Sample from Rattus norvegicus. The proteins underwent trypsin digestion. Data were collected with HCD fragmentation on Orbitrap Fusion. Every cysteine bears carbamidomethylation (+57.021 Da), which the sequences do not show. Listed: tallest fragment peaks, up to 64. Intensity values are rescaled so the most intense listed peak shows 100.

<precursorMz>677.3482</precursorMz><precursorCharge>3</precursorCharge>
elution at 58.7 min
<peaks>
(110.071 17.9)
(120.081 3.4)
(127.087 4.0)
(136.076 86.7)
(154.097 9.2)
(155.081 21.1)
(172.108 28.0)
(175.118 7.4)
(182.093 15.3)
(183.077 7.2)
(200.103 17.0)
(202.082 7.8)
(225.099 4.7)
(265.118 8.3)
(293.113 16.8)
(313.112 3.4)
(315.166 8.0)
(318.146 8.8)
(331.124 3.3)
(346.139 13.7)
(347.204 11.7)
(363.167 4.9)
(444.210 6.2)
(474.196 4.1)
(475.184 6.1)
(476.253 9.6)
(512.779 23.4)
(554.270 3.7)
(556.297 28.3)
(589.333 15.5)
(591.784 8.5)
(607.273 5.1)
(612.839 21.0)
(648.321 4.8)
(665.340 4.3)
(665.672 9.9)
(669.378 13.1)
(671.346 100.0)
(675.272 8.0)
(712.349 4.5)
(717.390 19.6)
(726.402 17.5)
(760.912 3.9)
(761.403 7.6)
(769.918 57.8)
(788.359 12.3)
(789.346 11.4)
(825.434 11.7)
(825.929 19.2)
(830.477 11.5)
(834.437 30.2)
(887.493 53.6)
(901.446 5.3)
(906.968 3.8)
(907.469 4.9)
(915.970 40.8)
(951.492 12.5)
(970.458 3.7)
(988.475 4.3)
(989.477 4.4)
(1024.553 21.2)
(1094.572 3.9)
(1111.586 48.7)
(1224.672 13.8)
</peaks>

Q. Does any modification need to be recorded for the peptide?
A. None.

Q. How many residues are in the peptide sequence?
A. The peptide is 18 residues long.

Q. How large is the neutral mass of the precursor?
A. 2029.023 Da = 3 × (m/z − 1.00728).

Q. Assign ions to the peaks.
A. 175.118 -> y1 | 347.204 -> y3 | 589.333 -> y5 | 717.390 -> y6 | 830.477 -> y7 | 887.493 -> y8 | 1024.553 -> y9 | 512.779 -> y9^2 | 1111.586 -> y10 | 556.297 -> y10^2 | 1224.672 -> y11 | 612.839 -> y11^2 | 669.378 -> y12^2 | 726.402 -> y13^2 | 769.918 -> y14^2 | 834.437 -> y15^2 | 915.970 -> y16^2 | 951.492 -> y17^2 | 200.103 -> b2 | 363.167 -> b3 | 760.912 -> y14-H2O^2 | 761.403 -> y14-NH3^2 | 825.434 -> y15-H2O^2 | 825.929 -> y15-NH3^2 | 906.968 -> y16-H2O^2 | 182.093 -> b2-H2O | 183.077 -> b2-NH3 | 346.139 -> b3-NH3 | 474.196 -> b4-H2O | 475.184 -> b4-NH3 | 675.272 -> b6-H2O | 788.359 -> b7-H2O | 789.346 -> b7-NH3 | 901.446 -> b8-H2O | 988.475 -> b9-H2O | 591.784 -> b11-H2O^2 | 648.321 -> b12-H2O^2 | 712.349 -> b13-H2O^2 | 172.108 -> a2 | 671.346 -> parent-H2O^3 | 202.082 -> internal SN | 225.099 -> internal SH | 265.118 -> internal YE-CO | 293.113 -> internal YE | 313.112 -> internal ESN-H2O | 315.166 -> internal SNL | 331.124 -> internal ESN | 444.210 -> internal ESNL | 110.071 -> imm H | 136.076 -> imm Y | 907.469 -> y16-H2O^2 iso1 | 989.477 -> b9-H2O iso1

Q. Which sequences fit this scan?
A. QAYESNLISHGLQLEATR
Confidence: 0.99